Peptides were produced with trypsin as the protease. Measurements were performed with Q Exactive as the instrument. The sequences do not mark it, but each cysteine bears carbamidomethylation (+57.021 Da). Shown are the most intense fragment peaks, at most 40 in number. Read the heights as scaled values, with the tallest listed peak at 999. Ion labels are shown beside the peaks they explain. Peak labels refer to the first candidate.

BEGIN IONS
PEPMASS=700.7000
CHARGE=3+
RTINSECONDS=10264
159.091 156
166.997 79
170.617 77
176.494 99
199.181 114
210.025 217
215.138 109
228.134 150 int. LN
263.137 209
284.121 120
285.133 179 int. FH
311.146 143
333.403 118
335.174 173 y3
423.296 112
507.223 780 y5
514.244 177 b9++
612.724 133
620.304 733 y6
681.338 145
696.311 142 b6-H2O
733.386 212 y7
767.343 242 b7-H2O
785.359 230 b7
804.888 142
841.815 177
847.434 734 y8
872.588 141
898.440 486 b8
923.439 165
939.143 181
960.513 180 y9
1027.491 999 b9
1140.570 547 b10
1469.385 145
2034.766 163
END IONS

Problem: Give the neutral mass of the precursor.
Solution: The calculation (m/z − 1.00728) × 3 returns 2099.078 Da.

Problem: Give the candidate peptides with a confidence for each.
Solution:
1. EQFHATAIEILNLLGDGMK, 99%

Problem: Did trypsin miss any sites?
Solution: No, none.

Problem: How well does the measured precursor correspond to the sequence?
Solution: m/z (calc) = 700.6980; error = +2.9 ppm.

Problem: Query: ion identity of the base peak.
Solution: m/z 1027.491 is assigned as b9, that is, the first 9 residues (EQFHATAIE), charge 1+.